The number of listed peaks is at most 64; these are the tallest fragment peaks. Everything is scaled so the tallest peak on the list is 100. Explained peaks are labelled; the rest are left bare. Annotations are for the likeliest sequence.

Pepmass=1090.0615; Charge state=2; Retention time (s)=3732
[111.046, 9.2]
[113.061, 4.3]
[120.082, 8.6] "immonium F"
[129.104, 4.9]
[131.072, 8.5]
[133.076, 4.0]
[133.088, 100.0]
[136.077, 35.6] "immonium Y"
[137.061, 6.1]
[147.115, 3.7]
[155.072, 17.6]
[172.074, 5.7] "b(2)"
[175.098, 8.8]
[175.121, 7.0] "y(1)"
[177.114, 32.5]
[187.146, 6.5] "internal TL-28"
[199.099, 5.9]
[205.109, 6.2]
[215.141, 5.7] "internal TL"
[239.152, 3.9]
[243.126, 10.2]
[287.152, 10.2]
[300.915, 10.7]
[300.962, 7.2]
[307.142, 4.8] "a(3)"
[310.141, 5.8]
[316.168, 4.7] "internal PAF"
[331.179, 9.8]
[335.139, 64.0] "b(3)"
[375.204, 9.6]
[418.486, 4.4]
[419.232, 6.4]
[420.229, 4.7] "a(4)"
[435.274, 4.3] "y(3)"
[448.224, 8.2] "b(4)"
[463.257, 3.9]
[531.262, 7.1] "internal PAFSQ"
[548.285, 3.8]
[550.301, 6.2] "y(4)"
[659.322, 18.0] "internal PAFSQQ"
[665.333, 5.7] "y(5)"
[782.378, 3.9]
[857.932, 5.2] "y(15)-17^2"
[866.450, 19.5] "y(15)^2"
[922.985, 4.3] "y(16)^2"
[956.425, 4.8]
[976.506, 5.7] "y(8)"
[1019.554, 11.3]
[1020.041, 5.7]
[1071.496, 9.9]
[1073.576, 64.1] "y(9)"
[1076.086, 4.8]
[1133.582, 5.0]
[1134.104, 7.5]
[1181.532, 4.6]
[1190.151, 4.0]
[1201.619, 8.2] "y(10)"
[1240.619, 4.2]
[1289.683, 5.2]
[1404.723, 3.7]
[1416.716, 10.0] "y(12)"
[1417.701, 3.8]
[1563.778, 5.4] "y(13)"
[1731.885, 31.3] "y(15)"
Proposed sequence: NGYIPAFSQQPPTLDDIFR
Conf.: very strong
Modified residues: none
Monoisotopic mass: 2178.0746 Da
Bond coverage: 12 of 18
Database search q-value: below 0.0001
Observed mass: 2178.108 Da

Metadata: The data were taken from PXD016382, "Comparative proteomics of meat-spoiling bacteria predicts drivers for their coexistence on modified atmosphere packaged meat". Experimental condition: material: bacterial cells; medium: meat simulation medium; time: exponential growth phase. The proteins underwent trypsin digestion. Peptides were fragmented with HCD and the spectra were recorded on Q Exactive HF-X.